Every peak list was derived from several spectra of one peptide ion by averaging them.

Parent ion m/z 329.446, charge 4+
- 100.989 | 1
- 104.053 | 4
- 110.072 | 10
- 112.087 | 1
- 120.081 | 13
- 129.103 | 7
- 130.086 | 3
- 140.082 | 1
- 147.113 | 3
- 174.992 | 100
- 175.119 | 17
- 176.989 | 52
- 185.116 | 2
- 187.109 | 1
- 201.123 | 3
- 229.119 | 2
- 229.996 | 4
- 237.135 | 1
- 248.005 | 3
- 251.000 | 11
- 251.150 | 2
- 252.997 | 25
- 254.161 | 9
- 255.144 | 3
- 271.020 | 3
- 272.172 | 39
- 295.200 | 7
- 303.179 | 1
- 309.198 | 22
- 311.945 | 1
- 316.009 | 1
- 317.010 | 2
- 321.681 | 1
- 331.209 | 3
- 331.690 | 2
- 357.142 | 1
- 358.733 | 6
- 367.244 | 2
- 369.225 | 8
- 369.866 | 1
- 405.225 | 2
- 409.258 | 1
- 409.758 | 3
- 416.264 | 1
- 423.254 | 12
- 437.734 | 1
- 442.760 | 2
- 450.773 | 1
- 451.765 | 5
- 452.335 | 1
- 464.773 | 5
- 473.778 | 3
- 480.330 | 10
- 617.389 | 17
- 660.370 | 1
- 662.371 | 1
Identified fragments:
110.072	immonium H
112.087	immonium R-NH3
175.119	y(1)
185.116	y(3)++
237.135	b(2)-NH3
254.161	b(2)
255.144	y(2)-NH3
272.172	y(2)
309.198	b(5)++
358.733	b(6)++
367.244	b(3)
369.225	y(3)
423.254	b(7)++
452.335	a(4)
464.773	b(8)-H2O++
473.778	b(8)++
480.330	b(4)
617.389	b(5)
Candidate sequences:
1) RPLLHVETPPR - 99%
Modified residues: none | Elemental formula: C59H99N19O15 | Monoisotopic mass: 1313.7568 Da | Backbone bonds with an ion: 9 of 10 | Residues whose order the peaks leave open: R1-P2

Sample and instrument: The sample analysed here came from Escherichia coli. Fragmentation was carried out by HCD.